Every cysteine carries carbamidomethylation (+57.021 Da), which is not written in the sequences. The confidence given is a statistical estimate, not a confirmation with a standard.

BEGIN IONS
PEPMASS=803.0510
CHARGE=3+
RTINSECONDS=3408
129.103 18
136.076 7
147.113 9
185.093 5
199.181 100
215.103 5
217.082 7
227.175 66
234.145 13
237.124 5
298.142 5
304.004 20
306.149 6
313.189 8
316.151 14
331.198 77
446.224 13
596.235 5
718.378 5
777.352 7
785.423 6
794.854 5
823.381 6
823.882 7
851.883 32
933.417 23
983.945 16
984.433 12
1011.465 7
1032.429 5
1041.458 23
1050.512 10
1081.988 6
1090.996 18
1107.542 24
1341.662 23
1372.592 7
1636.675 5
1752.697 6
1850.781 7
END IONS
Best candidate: IIVDTYGGSCPHGGGAFSGKDPSK - 99%
Modified residues: only the fixed ones
Error: +1.6 ppm
Matched intensity: 85%
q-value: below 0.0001
Protein's organism: Helicobacter cinaedi
Precursor neutral mass: 2406.131 Da
Stretches of unproven order: S9-C10, P11-H12, G14-F17, S18-K20
Fragment assignments: {"147.113": "y1", "234.145": "y2", "331.198": "y3", "446.224": "y4", "718.378": "y7", "1050.512": "y11", "1107.542": "y12", "1341.662": "y14", "794.854": "y16++", "823.381": "y17++", "851.883": "y18++", "933.417": "y19++", "983.945": "y20++", "1041.458": "y21++", "1090.996": "y22++", "227.175": "b2", "129.103": "y1-H2O", "313.189": "y3-H2O", "215.103": "y4-NH3++", "1032.429": "y21-H2O++", "1081.988": "y22-H2O++", "199.181": "a2", "185.093": "int PS", "217.082": "int DT", "298.142": "int VDT-H2O", "316.151": "int VDT", "136.076": "imm(Y)", "823.882": "y17++ iso1"}

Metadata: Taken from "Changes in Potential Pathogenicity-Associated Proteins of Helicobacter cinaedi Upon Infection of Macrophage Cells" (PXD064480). The sample was sourced from Helicobacter cinaedi CCUG 18818 = ATCC BAA-847. Bacterial cells lysed in SDS/urea, reduced with DTT, alkylated with iodoacetamide, trypsin digested, StageTip desalted; nanoLC on 50 cm C18 column, Q Exactive HF-X DDA top-15 HCD; Mascot and X! Tandem search. Conditions of this sample: strain: ATCC BAA-847. Protease used: trypsin.